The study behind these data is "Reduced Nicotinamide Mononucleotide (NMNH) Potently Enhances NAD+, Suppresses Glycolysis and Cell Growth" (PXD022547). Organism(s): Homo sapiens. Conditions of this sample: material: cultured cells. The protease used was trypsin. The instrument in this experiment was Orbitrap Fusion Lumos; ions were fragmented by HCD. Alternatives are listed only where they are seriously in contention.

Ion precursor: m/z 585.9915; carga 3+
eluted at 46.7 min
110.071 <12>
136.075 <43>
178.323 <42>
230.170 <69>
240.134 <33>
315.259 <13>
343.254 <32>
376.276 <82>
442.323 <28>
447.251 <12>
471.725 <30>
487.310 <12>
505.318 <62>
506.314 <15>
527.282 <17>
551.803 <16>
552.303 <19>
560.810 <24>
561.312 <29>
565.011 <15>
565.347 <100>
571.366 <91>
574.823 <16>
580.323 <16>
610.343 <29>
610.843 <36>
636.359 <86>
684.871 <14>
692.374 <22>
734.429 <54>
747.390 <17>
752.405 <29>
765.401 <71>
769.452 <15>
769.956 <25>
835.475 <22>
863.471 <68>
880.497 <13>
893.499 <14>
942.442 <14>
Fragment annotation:
ion	m/z
y1 +K[+229.1629]	376.276
y2 +E	505.318
y3 +M	636.359
y4 +E	765.401
b7^2	560.810
y2-H2O	487.310
y4-H2O	747.390
b7-H2O^2	551.803
imm. Y	136.075
whole tag	230.170
b7-H2O^2 13C	552.303
b7^2 13C	561.312
Sequences that fit:
1. IVEYEK[+229.1629]EMEK[+229.1629], 0.85
Mods: a TMT 6/10/11-plex tag on K6 and a TMT 6/10/11-plex tag on K10
Share of listed intensity explained: 39%